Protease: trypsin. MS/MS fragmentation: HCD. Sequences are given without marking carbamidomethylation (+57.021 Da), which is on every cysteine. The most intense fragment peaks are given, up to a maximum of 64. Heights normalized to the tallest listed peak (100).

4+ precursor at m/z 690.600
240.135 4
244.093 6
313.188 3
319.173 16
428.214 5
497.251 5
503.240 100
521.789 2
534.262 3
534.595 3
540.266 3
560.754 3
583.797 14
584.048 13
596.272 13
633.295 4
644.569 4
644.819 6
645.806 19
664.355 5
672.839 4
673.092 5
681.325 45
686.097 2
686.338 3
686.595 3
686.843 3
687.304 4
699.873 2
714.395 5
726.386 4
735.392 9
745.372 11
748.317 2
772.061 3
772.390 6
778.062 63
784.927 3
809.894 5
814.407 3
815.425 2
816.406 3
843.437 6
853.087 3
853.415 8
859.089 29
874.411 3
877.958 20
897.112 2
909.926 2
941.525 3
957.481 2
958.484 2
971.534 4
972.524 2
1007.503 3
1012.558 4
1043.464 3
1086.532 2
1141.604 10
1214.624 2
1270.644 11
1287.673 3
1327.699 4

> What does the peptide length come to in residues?
Number of residues: 25.

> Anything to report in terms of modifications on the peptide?
No, nothing to report.

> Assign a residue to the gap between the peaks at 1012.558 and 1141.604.
Gap 129.046: glutamate (E), residue mass 129.043.

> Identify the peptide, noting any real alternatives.
  AIQDPRLFAEEKAVADTRDQADGSR [0.99]

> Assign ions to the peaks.
QD internal 244.093, b3 313.188, y3 319.173, b4 428.214, y14 3+ 497.251, y9 2+ 503.240, y15 3+ 540.266, y10 2+ 560.754, y11 2+ 596.272, y6 633.295, y23 4+ 644.569, y23 4+ 13C 644.819, y12 2+ 645.806, y24 4+ 672.839, y24 4+ 13C 673.092, y13 2+ 681.325, parent-H2O 4+ 686.097, parent-NH3 4+ 686.338, parent-NH3 4+ 13C 686.595, parent-NH3 4+ 13C2 686.843, b12 2+ 699.873, PRLFAE internal 714.395, b13-H2O 2+ 726.386, b13 2+ 735.392, y14 2+ 745.372, y7 748.317, y21 3+ 778.062, b14 2+ 784.927, y15 2+ 809.894, b22 3+ 814.407, y22 3+ 816.406, y23 3+ 859.089, y16 2+ 874.411, b16 2+ 877.958, y17 2+ 909.926, b8 941.525, b9 1012.558, b10 1141.604, b11 1270.644